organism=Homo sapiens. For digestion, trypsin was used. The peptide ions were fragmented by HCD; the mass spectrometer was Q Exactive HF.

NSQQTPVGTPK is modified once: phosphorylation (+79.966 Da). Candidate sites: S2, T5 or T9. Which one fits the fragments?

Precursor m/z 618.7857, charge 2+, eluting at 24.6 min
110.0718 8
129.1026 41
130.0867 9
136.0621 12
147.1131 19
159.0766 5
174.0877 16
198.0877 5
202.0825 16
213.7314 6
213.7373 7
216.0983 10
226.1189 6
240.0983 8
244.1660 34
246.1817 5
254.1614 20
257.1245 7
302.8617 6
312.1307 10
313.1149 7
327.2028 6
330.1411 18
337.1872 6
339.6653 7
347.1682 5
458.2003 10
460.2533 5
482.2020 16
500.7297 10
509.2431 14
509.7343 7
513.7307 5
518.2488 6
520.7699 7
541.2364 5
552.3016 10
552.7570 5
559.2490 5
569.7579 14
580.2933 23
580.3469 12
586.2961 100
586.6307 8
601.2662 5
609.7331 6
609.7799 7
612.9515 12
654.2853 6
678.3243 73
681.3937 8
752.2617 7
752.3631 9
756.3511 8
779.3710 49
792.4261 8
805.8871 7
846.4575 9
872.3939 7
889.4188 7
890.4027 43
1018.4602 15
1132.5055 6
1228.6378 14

The site turns out to be T9: NSQQTPVGT(+79.97)PK. The ion evidence from y6++ at 339.6653, y4+ at 482.2020 and y6+ at 678.3243 matches a modified T9 and not a modification on T5. b3+ at 330.1411, y6+ at 678.3243 and y7+ at 779.3710: consistent with T9, not with S2.

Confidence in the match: almost certain
Fragment matches: y6+ at 678.3243, y7+ at 779.3710, y8-NH3+ at 890.4027, y1-H2O+ at 129.1026, y2+ at 244.1660, y1+ at 147.1131, b3+ at 330.1411, b2+ at 202.0825, y4+ at 482.2020, a2+ at 174.0877, y9-NH3+ at 1018.4602, y9-H2O++ at 509.2431, y6-H3PO4+ at 580.3469, b3-H2O+ at 312.1307, b4+ at 458.2003, internal SQ at 216.0983, y1-NH3+ at 130.0867, y7-H3PO4+ at 681.3937, parent-H2O++ at 609.7799, y8-H2O+ at 889.4188, internal QQ at 257.1245, b3-NH3+ at 313.1149, y9-NH3++ at 509.7343, y6++ at 339.6653, y3-H3PO4+ at 327.2028, y9++ at 518.2488, b5-H2O+ at 541.2364, b5+ at 559.2490, internal SQ-H2O at 198.0877, y10-H2O++ at 552.7570